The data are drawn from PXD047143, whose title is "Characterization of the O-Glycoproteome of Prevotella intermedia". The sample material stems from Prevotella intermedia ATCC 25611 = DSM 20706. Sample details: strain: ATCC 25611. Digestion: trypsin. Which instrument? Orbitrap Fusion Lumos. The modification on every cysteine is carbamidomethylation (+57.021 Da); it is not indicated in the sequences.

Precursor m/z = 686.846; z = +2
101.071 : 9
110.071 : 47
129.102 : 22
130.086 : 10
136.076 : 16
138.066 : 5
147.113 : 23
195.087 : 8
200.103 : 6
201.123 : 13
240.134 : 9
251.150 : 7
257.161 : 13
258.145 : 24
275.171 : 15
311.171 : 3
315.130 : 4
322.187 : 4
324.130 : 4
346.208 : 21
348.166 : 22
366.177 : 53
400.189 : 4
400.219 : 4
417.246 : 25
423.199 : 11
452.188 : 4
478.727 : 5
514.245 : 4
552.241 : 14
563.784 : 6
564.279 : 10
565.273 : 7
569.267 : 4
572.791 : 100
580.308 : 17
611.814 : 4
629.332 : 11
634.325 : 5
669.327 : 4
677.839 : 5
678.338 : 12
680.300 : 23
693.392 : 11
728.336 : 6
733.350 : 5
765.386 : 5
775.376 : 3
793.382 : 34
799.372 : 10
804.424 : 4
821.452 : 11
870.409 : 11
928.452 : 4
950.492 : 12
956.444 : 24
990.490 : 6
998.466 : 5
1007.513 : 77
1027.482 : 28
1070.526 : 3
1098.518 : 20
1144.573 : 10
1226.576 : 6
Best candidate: DLHGEQLYAAQK
Match confidence: 0.99
PTMs: none | Theoretical neutral mass: 1371.6783 Da | Matched intensity: 91% | Backbone bonds with an ion: 11 of 11 | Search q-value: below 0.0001
Assigned peaks: imm Q = 101.071; imm H = 110.071; y1-18 = 129.102; y1-17 = 130.086; imm Y = 136.076; y1 = 147.113; int. HG = 195.087; int. AQ = 200.103; a2 = 201.123; int. LH = 251.150; y2-18 = 257.161; y2-17 = 258.145; y2 = 275.171; int. GEQ = 315.130; int. HGE = 324.130; y3 = 346.208; b3-18 = 348.166; b3 = 366.177; y4-17 = 400.219; y4 = 417.246; b4 = 423.199; int. HGEQ = 452.188; b8(2+) = 478.727; b9(2+) = 514.245; b5 = 552.241; y10-18(2+) = 563.784; y10-17(2+) = 564.279; y10(2+) = 572.791; y5 = 580.308; y11(2+) = 629.332; parent-18(2+) = 677.839; parent-17(2+) = 678.338; b6 = 680.300; y6 = 693.392; a7 = 765.386; b7-18 = 775.376; b7 = 793.382; y7-17 = 804.424; y7 = 821.452; a8 = 928.452; y8 = 950.492; b8 = 956.444; y9-17 = 990.490; y9 = 1007.513; b9 = 1027.482; a10 = 1070.526; b10 = 1098.518; y10 = 1144.573; b11 = 1226.576